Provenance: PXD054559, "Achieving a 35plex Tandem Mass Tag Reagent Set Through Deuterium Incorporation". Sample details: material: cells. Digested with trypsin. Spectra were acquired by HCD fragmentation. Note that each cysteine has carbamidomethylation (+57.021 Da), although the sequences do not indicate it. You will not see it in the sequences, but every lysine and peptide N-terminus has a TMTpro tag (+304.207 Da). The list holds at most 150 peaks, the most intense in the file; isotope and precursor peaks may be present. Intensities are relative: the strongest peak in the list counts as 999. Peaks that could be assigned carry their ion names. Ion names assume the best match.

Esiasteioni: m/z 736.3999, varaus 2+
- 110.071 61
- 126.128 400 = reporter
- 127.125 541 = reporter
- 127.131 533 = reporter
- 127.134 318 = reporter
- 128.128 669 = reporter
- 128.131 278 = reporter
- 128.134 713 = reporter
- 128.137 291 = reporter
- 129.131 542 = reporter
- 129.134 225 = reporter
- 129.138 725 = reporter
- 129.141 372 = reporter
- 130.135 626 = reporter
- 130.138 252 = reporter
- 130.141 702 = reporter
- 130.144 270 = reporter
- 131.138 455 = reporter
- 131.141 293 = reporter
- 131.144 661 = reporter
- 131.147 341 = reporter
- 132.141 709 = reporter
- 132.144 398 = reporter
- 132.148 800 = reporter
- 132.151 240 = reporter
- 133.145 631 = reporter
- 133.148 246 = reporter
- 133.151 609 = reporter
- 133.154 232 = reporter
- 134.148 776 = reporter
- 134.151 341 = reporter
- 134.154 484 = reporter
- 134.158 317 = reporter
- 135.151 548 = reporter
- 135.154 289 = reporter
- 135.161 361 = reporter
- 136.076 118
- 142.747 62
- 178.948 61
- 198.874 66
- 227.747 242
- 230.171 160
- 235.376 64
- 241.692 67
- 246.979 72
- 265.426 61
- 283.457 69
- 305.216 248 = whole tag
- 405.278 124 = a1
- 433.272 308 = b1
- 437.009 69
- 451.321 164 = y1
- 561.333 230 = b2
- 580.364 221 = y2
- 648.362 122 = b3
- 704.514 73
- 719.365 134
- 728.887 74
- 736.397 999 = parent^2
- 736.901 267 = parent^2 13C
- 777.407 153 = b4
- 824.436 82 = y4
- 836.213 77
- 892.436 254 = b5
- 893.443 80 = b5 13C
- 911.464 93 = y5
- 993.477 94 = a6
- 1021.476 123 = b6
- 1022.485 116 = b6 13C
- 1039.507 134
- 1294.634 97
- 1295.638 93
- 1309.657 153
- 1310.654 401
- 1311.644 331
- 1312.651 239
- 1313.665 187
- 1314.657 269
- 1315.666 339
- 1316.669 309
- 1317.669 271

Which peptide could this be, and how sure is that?
QQSEDEK
Match confidence: confident, 99%